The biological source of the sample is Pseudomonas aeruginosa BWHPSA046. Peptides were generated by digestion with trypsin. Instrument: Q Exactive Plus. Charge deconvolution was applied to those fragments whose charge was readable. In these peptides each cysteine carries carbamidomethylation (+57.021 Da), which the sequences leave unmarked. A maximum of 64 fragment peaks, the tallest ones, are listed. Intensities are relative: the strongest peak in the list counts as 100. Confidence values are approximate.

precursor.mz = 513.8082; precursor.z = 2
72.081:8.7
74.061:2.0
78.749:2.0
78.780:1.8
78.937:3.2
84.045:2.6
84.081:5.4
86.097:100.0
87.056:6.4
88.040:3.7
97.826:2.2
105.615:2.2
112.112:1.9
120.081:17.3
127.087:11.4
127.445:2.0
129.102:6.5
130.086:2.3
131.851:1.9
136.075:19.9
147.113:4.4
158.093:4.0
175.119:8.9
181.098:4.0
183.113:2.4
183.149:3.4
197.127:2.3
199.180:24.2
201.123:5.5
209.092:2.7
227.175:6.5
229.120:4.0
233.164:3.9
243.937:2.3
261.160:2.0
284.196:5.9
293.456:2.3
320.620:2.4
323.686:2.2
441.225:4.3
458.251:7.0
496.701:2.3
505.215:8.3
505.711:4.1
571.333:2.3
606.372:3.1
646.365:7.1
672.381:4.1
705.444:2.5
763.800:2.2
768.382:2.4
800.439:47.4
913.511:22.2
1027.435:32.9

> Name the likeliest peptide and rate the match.
LLGATLPWR (0.99)

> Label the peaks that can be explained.
  86.097 imm(L/I)
  800.439 y7
  199.180 a2
  175.119 y1
  458.251 y3
  227.175 b2
  284.196 b3
  441.225 y3-NH3
  672.381 y5
  158.093 y1-NH3
  571.333 y4
  74.061 imm(T)

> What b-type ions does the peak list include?
b2 and b3.

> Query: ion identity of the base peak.
The signal at m/z 86.097 is annotated imm(L/I): the immonium ion of leucine or isoleucine.